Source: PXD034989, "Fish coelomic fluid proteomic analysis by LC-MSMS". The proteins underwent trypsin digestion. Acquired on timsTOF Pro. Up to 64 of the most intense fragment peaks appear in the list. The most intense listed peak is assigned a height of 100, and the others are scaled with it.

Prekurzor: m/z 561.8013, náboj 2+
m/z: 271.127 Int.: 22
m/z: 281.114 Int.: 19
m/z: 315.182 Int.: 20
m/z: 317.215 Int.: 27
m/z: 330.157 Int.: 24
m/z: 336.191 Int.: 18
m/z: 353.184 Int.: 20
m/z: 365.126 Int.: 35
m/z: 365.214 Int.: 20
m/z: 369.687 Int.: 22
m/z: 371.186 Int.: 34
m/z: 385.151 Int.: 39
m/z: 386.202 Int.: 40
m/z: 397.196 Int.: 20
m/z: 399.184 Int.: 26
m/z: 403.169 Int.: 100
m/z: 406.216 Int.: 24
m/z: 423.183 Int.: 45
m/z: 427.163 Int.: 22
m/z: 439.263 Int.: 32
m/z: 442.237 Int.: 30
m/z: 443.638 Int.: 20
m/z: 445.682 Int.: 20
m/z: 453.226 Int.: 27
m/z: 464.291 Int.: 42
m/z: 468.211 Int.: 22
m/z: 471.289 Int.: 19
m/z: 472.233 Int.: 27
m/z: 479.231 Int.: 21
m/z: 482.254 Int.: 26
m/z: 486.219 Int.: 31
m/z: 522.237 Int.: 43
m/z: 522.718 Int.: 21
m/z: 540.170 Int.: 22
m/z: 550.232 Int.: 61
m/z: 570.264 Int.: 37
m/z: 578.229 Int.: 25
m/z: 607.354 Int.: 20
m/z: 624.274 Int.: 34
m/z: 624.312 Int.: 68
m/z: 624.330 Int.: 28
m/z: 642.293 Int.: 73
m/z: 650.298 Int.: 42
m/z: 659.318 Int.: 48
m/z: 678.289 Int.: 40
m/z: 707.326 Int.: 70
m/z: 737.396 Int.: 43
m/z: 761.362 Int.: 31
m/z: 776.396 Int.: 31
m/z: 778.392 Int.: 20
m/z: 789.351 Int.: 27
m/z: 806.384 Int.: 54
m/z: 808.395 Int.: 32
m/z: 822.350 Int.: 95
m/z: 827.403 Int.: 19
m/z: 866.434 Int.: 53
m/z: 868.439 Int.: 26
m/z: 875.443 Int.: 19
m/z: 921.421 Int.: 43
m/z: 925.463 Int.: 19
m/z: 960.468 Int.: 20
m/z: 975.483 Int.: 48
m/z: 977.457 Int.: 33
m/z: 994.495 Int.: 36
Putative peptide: KQEIC[Carbamidomethyl]FLGK
Reliability: 0.99
Next best: none found
Chemical formula: C50H83N13O14S
Precursor error: -2.0 ppm
Explained intensity: 30%
Cleavages seen: 6 of 8
Order taken from the database: L7-K9
Matched peaks: 317.215 = y3, 464.291 = y4, 624.312 = y5, 737.396 = y6, 866.434 = y7, 994.495 = y8, 386.202 = b3, 659.318 = b5, 330.157 = b5++, 806.384 = b6, 977.457 = y8-NH3, 482.254 = b4-NH3, 642.293 = b5-NH3, 789.351 = b6-NH3, 550.232 = internal-EIC[Carbamidomethyl]F